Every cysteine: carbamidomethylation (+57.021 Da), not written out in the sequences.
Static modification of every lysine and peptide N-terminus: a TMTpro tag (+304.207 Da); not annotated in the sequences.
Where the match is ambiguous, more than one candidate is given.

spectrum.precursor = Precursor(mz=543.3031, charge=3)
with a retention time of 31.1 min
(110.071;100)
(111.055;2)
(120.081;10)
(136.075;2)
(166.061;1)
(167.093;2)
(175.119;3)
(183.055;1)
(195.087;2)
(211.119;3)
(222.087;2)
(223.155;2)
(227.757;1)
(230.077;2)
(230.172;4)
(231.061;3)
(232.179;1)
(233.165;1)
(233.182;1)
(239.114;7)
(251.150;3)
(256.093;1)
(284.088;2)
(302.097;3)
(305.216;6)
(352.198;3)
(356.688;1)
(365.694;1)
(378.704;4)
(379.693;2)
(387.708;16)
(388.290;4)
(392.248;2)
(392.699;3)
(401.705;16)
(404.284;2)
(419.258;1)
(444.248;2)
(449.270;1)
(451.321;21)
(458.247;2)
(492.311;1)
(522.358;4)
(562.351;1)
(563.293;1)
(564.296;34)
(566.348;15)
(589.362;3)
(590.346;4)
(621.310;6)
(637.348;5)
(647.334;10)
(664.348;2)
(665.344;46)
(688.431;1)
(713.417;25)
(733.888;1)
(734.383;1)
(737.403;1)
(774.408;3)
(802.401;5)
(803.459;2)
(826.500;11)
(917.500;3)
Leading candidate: SGDTHLFDK
Confidence in the match: near certain
Elemental formula: C60[13C]14H116N14[15N]4O22
Theoretical neutral mass: 1626.8863 Da
Precursor error: +0.7 ppm
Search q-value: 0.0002
Organism: Homo sapiens
Neutral mass: 1626.887 Da
Peak labels: [(110.071, "immonium H"), (120.081, "immonium F"), (211.119, "internal TH-CO"), (223.155, "internal HL-CO"), (239.114, "internal TH"), (251.150, "internal HL"), (305.216, "cleaved tag"), (352.198, "internal THL"), (392.248, "b1"), (392.699, "b5-H2O(2+)"), (401.705, "b5(2+)"), (449.270, "b2"), (451.321, "y1"), (458.247, "b6(2+)"), (564.296, "b3"), (566.348, "y2"), (637.348, "a4"), (647.334, "b4-H2O"), (665.344, "b4"), (713.417, "y3"), (774.408, "a5"), (802.401, "b5"), (826.500, "y4")]

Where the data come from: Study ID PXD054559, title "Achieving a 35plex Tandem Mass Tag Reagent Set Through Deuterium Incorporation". The sample was sourced from Homo sapiens. The sample: material: cells. Enzyme: trypsin. Fragmented by HCD.